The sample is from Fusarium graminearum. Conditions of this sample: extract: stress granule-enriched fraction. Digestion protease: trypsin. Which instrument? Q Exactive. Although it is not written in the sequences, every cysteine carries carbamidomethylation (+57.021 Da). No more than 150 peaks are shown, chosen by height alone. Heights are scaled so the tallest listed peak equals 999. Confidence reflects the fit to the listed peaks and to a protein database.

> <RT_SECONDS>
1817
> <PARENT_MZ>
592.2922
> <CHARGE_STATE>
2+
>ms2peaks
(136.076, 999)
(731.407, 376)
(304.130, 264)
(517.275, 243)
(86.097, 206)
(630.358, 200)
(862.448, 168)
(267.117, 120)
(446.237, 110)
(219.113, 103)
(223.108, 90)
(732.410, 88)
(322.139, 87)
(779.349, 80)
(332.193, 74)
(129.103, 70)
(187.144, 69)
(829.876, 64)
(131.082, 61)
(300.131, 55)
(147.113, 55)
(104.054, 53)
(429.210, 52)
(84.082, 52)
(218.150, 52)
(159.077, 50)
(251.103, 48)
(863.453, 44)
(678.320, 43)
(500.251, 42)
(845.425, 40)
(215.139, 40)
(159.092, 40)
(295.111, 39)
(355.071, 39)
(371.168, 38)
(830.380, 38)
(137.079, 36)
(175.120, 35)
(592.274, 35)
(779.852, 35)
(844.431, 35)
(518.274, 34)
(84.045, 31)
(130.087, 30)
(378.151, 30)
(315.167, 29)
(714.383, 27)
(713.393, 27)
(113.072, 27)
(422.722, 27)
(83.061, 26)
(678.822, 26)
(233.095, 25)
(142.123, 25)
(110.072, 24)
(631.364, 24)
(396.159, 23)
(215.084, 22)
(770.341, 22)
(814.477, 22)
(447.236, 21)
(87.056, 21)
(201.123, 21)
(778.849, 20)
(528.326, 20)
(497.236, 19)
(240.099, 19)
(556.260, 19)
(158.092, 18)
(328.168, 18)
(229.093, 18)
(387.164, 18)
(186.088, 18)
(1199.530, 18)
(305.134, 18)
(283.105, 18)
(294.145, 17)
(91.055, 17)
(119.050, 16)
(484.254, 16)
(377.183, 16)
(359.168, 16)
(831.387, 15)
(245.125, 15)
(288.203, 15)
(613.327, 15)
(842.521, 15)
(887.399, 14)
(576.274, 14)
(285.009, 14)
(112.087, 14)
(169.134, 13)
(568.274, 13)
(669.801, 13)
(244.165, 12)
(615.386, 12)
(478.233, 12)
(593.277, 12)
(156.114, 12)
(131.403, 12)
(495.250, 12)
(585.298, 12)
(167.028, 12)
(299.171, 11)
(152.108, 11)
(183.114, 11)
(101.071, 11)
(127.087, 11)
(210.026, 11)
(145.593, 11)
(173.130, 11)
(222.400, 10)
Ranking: {"ASYMTLANNAK": "99%"}
Modifications: none
Formula: C50H82N14O17S
Error: -0.4 ppm
Bonds covered: 9 of 10
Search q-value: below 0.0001
Protein: Capsule polysaccharide biosynthesis protein (FUG_LOCUS35089, A0A4U9EI17)
Position in protein: 138-148
Species: Gibberella zeae
Observed mass: 1182.570 Da
Assigned peaks:
84.082,Imm-K-NH3
86.097,Imm-L/I
87.056,Imm-N
104.054,Imm-M
129.103,y1-H2O
130.087,y1-NH3
131.082,a2
136.076,Imm-Y
137.079,Imm-Y isotope
147.113,y1
158.092,int(AN-CO)
159.077,b2
186.088,int(AN)
187.144,int(TL-CO)
201.123,y2-NH3
215.084,int(MT-H2O)
215.139,int(TL)
218.150,y2
223.108,int(SY-CO)
229.093,int(NN)
233.095,int(MT)
251.103,int(SY)
267.117,int(YM-CO)
294.145,a3
295.111,int(YM)
299.171,int(LAN)
300.131,int(ANN)
304.130,b3-H2O
305.134,b3-H2O isotope
315.167,y3-NH3
322.139,b3
332.193,y3
371.168,int(ANNA)
378.151,int(YMT-H2O)
396.159,int(YMT)
422.722,y8-H2O²⁺
429.210,y4-NH3
446.237,y4
500.251,y5-NH3
517.275,y5
518.274,y5 isotope
613.327,y6-NH3
630.358,y6
631.364,y6 isotope
713.393,y7-H2O
714.383,y7-NH3
731.407,y7
732.410,y7 isotope
844.431,y8-H2O
845.425,y8-NH3
862.448,y8
863.453,y8 isotope